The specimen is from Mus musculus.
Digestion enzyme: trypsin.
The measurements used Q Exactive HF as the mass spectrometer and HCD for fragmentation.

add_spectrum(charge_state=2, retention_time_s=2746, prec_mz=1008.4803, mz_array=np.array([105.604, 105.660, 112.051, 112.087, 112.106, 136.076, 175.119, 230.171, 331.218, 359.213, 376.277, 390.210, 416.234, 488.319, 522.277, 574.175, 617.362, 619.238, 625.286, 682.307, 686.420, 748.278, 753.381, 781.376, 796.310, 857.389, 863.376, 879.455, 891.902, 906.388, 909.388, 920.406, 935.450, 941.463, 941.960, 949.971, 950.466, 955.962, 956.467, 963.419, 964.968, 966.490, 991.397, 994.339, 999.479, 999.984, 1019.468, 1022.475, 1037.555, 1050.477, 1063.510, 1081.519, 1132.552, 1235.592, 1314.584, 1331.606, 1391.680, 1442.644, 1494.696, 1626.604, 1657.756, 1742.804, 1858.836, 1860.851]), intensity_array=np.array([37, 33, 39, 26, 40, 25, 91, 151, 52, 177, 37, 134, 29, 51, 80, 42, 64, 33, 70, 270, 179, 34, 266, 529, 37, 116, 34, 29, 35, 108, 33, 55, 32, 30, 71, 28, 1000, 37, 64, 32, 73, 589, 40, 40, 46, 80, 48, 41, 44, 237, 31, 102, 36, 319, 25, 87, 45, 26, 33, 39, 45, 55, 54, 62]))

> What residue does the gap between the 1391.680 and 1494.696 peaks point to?
Delta = 103.016; match: cysteine (C) (residue mass 103.009).

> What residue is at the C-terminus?
Serine, symbol S.

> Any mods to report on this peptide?
Yes, it has a TMT 6/10/11-plex tag on the N-terminus.

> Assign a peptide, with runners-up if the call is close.
[+229.1629]-EYCGVPGDGYEELIRS (confidence 99%)

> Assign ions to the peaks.
966.490 (y8), 781.376 (b5), 1235.592 (y11), 682.307 (b4), 753.381 (a5), 1050.477 (b8), 359.213 (b1), 230.171 (tag ion), 1081.519 (y9), 999.984 (precursor-H2O(2+) 13C), 522.277 (b2), 625.286 (b3), 617.362 (y5), 956.467 (b15(2+) 13C), 331.218 (a1), 488.319 (y4), 999.479 (precursor-H2O(2+)), 1657.756 (y15), 1391.680 (y13), 955.962 (b15(2+)), 619.238 (internal PGDGYE), 1494.696 (y14), 935.450 (b7), 1063.510 (y9-H2O), 112.087 (immonium R-NH3), 136.076 (immonium Y)

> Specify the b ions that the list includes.
b1, b2, b3, b4, b5, b7, b8 and b15.

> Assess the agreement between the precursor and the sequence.
The theoretical value, m/z 1008.4827, yields a relative error of -2.4 ppm.

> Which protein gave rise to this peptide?
Protein AMBP (Ambp, Q07456), residues 334 to 349.